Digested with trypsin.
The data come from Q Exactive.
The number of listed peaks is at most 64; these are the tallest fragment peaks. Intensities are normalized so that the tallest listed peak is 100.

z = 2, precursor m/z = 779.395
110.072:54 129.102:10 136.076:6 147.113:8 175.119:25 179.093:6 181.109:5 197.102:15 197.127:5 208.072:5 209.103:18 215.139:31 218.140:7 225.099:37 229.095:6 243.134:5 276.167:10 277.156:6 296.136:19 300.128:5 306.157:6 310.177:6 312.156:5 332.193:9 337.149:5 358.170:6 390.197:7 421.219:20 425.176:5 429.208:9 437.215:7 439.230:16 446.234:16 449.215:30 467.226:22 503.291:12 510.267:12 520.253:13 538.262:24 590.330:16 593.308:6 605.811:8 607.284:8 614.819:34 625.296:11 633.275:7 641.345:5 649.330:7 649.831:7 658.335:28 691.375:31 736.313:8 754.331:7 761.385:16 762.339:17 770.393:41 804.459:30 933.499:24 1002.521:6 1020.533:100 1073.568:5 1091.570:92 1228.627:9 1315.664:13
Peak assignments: 175.12 (y1); 503.29 (y5); 590.33 (y6); 691.38 (y7); 804.46 (y8); 933.50 (y9); 1020.53 (y10); 1091.57 (y11); 1228.63 (y12); 614.82 (y12^2); 1315.66 (y13); 658.34 (y13^2); 243.13 (b2); 467.23 (b4); 538.26 (b5); 625.30 (b6); 754.33 (b7); 1002.52 (y10-H2O); 1073.57 (y11-H2O); 605.81 (y12-H2O^2); 649.33 (y13-H2O^2); 312.16 (b3-H2O); 449.22 (b4-H2O); 520.25 (b5-H2O); 607.28 (b6-H2O); 215.14 (a2); 439.23 (a4); 510.27 (a5); 770.39 (precursor-H2O^2); 181.11 (int. HA-CO); 197.10 (int. SH-CO); 209.10 (int. HA); 225.10 (int. SH); 296.14 (int. SHA); 425.18 (int. HASE); 110.07 (imm. H); 649.83 (y13-H2O^2 13C)
Sequence: EISHASELTSGGTLR
Reliability: 0.99
Mods: none
Monoisotopic mass: 1556.7794 Da
Matched intensity: 79%
Precursor neutral mass: 1556.775 Da
Stretches of unproven order: E1-I2, G11-L14